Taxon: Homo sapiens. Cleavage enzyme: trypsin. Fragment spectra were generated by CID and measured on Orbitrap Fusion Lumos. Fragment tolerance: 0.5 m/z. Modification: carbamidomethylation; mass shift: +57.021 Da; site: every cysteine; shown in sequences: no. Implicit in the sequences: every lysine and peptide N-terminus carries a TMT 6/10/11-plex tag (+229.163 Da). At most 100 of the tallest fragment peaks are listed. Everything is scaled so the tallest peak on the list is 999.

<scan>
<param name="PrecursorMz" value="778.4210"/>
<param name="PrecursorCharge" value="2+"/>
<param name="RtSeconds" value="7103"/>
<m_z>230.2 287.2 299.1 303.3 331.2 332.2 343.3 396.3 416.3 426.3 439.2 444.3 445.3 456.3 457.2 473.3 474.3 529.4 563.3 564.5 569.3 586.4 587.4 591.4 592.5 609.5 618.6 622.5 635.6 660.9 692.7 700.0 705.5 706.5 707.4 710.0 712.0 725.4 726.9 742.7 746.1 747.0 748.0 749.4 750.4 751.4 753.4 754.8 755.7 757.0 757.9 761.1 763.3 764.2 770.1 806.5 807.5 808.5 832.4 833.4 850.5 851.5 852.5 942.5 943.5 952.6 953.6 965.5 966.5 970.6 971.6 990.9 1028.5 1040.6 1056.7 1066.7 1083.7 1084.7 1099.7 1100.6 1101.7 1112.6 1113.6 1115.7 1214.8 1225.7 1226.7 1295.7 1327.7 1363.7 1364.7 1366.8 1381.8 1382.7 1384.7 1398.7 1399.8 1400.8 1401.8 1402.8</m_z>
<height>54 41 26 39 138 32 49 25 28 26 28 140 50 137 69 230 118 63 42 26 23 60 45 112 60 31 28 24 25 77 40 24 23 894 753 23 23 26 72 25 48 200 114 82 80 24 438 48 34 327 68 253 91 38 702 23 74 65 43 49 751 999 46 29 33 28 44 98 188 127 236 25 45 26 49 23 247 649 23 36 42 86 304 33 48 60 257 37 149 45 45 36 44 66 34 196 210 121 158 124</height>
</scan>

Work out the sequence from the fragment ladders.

Precursor m/z 778.4210, charge 2+, neutral mass 1554.827 Da.

The y-ion series, read from the C-terminus, with a start of 19.018 (water plus a proton):
y(n) 473.3: +454.3 = tentatively K(+229.16) + P, order unknown
y(n) 586.4: +113.1 = L/I
y(n) 749.4: +163.0 = Y
y(n) 850.5: +101.1 = T
y(n) 965.5: +115.0 = D
y(n) 1112.6: +147.1 = F
y(n) 1225.7: +113.1 = L/I
From the end of the y ladder to the whole peptide (MH+): 330.1 = T with the terminal +229.16

With a proton (1.007) as the starting point, the b ladder from the N-terminus reads:
b1 331.2: +330.2 = T with the terminal +229.16
b2 444.3: +113.1 = L/I
b3 591.4: +147.1 = F
b4 706.5: +115.1 = D
b5 807.5: +101.0 = T
b6 970.6: +163.1 = Y
b7 1083.7: +113.1 = L/I
b(n) 1381.8: +298.1 = a stretch of undetermined residues
From the last b ion to the whole peptide (MH+ - H2O): 156.0 = R

That gives TLFDTYL[gap 298.1]R; these steps do not settle the rest. Mass does not tell L from I, so L stands for either.

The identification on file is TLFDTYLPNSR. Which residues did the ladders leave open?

Gap 298.1 -> PNS (298.128)
Calculated mass 1554.824 Da; observed 1554.827 Da.

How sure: very strong, 99%
Identified fragments: y4 = 473.3, y5 = 586.4, y6 = 749.4, y7 = 850.5, y8 = 965.5, y9 = 1112.6, y10 = 1225.7, b1 = 331.2, b2 = 444.3, b3 = 591.4, b4 = 706.5, b5 = 807.5, b6 = 970.6, b7 = 1083.7, b10 = 1381.8, y4-NH3 = 456.3, y7-H2O = 832.4, y7-NH3 = 833.4, b2-H2O = 426.3, b6-H2O = 952.6, b10-H2O = 1363.7, a1 = 303.3, a2 = 416.3, a3 = 563.3, b2 13C = 445.3